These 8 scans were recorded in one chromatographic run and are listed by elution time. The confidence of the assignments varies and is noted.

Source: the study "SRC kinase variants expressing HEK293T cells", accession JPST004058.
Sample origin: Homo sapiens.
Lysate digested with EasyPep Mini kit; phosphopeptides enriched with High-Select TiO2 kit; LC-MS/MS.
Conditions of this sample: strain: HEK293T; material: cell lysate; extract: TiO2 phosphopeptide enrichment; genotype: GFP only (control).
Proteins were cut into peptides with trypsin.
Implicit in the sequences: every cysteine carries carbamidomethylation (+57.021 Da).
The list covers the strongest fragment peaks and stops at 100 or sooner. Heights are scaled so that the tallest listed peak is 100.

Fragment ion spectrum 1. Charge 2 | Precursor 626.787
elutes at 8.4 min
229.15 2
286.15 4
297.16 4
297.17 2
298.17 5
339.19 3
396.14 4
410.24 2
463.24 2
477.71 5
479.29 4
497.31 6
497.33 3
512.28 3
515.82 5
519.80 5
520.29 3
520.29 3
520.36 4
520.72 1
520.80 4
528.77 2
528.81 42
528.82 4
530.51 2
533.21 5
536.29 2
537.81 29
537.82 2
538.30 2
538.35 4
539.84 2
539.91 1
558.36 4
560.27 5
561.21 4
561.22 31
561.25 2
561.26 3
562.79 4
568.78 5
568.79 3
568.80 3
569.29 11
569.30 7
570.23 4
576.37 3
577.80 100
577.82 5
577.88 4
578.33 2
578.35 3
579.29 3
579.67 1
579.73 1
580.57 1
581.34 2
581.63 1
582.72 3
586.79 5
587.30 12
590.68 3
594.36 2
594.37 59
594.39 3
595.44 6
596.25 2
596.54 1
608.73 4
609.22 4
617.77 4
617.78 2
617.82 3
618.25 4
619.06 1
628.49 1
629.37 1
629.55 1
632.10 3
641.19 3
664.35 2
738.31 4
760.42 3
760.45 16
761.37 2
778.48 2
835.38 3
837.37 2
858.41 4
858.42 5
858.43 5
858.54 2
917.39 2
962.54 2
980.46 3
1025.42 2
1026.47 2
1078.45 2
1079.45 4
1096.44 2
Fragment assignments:
497.31: y4
594.37: y5 +P
761.37: y6 +S(+79.97)
858.42: y7 +P
1025.42: y8 +S(+79.97)
1096.44: y9 +A
1078.45: b9
760.45: y7-H3PO4
1079.45: y9-NH3
297.17: b3-H3PO4
561.22: b5-H3PO4
641.19: b5-H2O
980.46: b9-H3PO4
577.80: precursor-H3PO4++
617.78: precursor-H2O++
Possible identities:
  RAS(+79.97)PS(+79.97)PPPKR	confident
Modified residues: phosphorylation on S3 and phosphorylation on S5
Calculated monoisotopic mass: 1251.5526 Da
Intensity explained: 41%
Bond coverage: 7 of 9
Protein's organism: Homo sapiens

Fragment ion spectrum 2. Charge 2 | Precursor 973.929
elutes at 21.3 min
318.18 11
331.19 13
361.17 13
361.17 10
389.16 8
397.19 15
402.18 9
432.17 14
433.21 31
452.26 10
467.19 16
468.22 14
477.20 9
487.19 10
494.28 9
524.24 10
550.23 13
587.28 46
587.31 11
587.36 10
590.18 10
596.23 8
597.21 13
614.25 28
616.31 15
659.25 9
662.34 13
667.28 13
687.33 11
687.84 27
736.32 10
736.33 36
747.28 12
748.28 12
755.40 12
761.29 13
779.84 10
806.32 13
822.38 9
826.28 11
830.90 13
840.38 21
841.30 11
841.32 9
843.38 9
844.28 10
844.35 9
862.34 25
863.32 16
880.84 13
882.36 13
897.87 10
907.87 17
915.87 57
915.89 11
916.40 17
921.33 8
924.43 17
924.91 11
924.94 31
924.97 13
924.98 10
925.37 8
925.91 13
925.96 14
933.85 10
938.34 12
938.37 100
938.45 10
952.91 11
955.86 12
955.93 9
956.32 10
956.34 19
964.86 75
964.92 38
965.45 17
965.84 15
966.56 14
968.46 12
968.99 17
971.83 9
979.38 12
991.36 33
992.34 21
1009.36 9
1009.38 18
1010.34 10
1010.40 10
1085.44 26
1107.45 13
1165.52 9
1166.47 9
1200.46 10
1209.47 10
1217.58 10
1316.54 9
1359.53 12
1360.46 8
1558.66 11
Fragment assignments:
331.19: y3 +PSK
979.38: y9
1107.45: y10 +Q
736.33: y14++
1558.66: y15 +S
779.84: y15++
389.16: b4
968.46: b10
687.33: y14-H3PO4++
822.38: b9-H2O
361.17: a4
924.94: precursor-H3PO4++
964.92: precursor-H2O++
Possible identities:
  SSDVSPPLGQHETGGS(+79.97)PSK	possible
  SSDVSPPLGQHET(+79.97)GGSPSK	possible
Same sequence; the site is what is uncertain.
Protein's organism: Homo sapiens

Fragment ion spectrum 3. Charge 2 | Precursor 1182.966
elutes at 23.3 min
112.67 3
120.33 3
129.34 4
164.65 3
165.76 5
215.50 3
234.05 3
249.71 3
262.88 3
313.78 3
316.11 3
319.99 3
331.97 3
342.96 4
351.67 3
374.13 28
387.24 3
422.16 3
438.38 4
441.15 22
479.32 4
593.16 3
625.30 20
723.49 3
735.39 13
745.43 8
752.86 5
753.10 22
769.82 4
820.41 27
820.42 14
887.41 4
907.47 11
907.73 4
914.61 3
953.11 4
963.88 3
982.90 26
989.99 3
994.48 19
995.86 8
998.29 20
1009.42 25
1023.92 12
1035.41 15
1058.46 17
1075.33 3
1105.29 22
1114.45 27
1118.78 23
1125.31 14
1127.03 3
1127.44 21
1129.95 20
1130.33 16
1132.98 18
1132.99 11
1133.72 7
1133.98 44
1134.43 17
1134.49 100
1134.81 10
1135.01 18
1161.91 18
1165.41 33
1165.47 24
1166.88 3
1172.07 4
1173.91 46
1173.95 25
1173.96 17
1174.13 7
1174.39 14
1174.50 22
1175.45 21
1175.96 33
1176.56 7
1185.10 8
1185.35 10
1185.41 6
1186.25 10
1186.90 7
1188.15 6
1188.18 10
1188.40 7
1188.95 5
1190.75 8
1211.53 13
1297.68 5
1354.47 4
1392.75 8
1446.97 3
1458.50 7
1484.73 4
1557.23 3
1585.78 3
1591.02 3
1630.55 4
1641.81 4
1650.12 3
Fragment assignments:
820.42: y7
907.47: y8 +S
994.48: y9 +S
1458.50: b12
1133.98: precursor-H3PO4++
1173.96: precursor-H2O++
Possible identities:
  IHQDS(+79.97)ES(+79.97)GDELSSSSTEQIR	possible

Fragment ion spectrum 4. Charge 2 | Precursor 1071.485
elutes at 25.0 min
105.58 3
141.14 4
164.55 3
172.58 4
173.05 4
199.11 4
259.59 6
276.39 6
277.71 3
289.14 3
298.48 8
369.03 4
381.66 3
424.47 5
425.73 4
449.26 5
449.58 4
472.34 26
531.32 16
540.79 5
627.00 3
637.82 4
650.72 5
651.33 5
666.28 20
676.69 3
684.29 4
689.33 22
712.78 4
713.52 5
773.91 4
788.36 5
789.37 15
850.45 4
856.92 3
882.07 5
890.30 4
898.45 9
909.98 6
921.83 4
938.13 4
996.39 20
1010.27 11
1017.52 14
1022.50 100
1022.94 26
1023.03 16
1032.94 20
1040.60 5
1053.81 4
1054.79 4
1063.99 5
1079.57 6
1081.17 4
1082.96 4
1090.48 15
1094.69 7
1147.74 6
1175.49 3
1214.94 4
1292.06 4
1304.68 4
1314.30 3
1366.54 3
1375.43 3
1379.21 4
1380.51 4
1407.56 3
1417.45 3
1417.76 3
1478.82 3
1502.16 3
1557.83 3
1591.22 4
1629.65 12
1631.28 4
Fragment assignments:
531.32: y5
1017.52: y10
666.28: b5
996.39: b8 +NTD
1022.50: precursor-H3PO4++
Possible identities:
  KELS(+79.97)QNTDESGLNDEAIAK	possible
  KELSQNT(+79.97)DESGLNDEAIAK	unlikely
Same sequence; the site is what is uncertain.

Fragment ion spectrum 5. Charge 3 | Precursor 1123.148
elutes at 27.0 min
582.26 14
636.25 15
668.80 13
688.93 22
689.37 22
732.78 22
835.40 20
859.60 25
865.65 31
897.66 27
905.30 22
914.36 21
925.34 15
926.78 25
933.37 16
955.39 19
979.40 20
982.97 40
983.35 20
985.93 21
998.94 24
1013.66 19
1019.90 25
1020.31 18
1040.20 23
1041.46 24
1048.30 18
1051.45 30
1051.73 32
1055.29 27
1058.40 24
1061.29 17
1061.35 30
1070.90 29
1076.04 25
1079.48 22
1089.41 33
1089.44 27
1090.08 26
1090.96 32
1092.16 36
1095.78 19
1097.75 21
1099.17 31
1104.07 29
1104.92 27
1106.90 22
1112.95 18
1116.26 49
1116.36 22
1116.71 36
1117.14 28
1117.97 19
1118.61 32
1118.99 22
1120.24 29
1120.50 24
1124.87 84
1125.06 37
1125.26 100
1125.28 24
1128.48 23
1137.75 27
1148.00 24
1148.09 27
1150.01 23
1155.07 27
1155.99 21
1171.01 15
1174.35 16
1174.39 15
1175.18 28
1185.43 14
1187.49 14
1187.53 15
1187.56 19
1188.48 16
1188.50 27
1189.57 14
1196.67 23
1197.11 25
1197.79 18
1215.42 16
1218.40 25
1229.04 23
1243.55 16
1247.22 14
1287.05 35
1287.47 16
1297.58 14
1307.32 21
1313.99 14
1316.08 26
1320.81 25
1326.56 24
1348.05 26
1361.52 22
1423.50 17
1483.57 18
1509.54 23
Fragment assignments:
1189.57: y12
1090.96: y21++
1187.49: b10
1326.56: b24++
582.26: b5-NH3
1117.14: precursor-H2O+++
Possible identities:
  REESPMDVDQPS(+79.97)PSAQDTQSIASDGTPQGEK	unlikely
  REESPMDVDQPSPSAQDTQSIASDGT(+79.97)PQGEK	unlikely
  REESPMDVDQPSPSAQDTQSIAS(+79.97)DGTPQGEK	unlikely
  REESPMDVDQPSPS(+79.97)AQDTQSIASDGTPQGEK	unlikely
Same sequence; the site is what is uncertain.

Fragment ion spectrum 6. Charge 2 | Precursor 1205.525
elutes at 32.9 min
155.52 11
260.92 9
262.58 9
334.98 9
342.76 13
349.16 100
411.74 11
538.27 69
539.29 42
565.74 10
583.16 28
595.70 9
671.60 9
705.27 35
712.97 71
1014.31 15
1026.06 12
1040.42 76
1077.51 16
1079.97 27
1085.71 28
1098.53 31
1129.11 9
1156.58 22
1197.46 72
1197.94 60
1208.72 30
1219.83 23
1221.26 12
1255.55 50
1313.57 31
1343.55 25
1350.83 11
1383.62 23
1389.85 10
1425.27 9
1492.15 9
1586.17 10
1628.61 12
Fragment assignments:
1255.55: y13
1383.62: y15 +AG
538.27: b4
705.27: b5 +S(+79.97)
539.29: y5-H2O
Possible identities:
  VYFQS(+79.97)PPGAAGEGPGGADDEGPVR	possible

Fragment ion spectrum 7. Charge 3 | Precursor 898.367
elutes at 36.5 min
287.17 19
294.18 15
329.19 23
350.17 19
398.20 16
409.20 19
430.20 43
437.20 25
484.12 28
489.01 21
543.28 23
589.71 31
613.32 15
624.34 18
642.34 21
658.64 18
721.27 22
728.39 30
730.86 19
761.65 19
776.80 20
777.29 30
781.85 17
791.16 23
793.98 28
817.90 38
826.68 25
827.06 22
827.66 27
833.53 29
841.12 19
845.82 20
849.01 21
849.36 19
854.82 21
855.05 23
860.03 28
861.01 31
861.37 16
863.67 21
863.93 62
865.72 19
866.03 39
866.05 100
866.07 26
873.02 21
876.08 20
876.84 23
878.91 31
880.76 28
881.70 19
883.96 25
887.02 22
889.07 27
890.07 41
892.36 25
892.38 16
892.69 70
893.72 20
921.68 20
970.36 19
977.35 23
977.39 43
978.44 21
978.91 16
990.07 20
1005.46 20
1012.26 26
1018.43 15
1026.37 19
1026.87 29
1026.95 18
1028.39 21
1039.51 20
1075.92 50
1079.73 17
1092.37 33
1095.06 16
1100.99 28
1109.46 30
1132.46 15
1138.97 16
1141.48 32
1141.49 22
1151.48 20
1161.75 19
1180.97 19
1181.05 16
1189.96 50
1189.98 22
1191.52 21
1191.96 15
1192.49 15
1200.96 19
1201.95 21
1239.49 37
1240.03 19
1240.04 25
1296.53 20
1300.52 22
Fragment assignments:
294.18: y2 +FK
409.20: y3 +D
1026.37: y16++
1075.92: y17++ +V
1132.46: y18++ +L
1189.96: y19++ +D
1239.49: y20++ +V
430.20: b4
543.28: b5 +L
642.34: b6 +V
977.39: y16-H3PO4++
1180.97: y19-H2O++
624.34: b6-H2O
730.86: b13-H3PO4++
854.82: b14-NH3++
1151.48: b20-H3PO4++
1191.96: b20-NH3++
287.17: a3
865.72: precursor-H3PO4+++
892.36: precursor-H2O+++
892.69: precursor-NH3+++
1026.87: y16++ M+1
Possible identities:
  NTVDLVTTCHIHS(+79.97)S(+79.97)SDDEIDFK	unlikely
  NTVDLVTTCHIHS(+79.97)SS(+79.97)DDEIDFK	unlikely
  NTVDLVTTCHIHSS(+79.97)S(+79.97)DDEIDFK	unlikely
Same sequence; the site is what is uncertain.

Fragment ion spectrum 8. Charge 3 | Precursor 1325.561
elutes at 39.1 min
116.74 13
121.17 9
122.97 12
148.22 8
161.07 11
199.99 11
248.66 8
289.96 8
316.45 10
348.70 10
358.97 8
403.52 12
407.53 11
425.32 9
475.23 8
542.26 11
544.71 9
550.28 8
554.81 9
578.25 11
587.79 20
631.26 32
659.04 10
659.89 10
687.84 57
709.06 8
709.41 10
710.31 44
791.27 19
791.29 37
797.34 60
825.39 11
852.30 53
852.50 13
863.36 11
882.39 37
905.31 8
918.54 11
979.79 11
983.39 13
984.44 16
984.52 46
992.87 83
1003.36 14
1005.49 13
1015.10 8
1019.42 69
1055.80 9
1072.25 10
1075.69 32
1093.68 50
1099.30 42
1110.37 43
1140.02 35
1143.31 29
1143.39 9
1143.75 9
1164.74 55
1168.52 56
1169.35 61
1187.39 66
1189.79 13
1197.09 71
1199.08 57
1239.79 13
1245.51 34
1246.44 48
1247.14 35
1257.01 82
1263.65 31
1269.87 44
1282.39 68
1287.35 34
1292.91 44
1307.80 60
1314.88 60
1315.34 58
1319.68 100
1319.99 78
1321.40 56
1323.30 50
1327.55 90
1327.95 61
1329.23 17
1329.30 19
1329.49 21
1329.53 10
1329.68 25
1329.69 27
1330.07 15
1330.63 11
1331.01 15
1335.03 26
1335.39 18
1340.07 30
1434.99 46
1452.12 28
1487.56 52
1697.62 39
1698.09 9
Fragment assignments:
587.79: y10++
687.84: y12++ +SI
984.44: y17++
1140.02: y20++ +PDV
631.26: b6
791.29: b7 +C
1003.36: b9 +PD
1292.91: precursor-H3PO4+++
Possible identities:
  DAESVECPDADS(+79.97)LNIPDVDEEGYSIKPETNQNDTK	possible